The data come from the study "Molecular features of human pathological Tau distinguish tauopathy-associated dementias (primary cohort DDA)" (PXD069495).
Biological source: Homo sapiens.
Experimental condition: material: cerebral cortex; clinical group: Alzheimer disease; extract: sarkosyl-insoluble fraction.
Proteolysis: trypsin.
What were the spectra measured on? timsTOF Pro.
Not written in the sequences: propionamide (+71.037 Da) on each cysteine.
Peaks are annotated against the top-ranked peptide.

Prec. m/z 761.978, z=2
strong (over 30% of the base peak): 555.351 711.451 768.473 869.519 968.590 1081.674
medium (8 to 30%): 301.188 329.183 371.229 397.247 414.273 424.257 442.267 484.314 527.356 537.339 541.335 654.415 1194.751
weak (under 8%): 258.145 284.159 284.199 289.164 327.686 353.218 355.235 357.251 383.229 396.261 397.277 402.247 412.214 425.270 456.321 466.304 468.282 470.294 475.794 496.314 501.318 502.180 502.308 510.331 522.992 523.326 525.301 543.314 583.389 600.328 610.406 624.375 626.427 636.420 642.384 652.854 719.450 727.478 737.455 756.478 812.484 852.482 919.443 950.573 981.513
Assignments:
* 258.15 = internal-SGL
* 284.20 = internal-GLL
* 289.16 = y2
* 301.19 = a4
* 329.18 = b4
* 371.23 = internal-SGLL
* 402.25 = y3
* 414.27 = a5
* 424.26 = b5-H2O
* 442.27 = b5
* 475.79 = y9-H2O^2
* 501.32 = y4
* 527.36 = a6
* 537.34 = b6-H2O
* 541.34 = y10^2
* 555.35 = b6
* 626.43 = a7
* 654.42 = b7
* 711.45 = y6
* 737.46 = b8-H2O
* 768.47 = y7
* 812.48 = b9
* 852.48 = y8-NH3
* 869.52 = y8
* 950.57 = y9-H2O
* 968.59 = y9
* 1081.67 = y10
* 1194.75 = y11
Suggested sequence: ASGLLLVTGPLVLNR (firm)
Calculated mass: 1521.9243 Da | Matched intensity: 79% | Taxon: Homo sapiens | Measured neutral mass: 1521.941 Da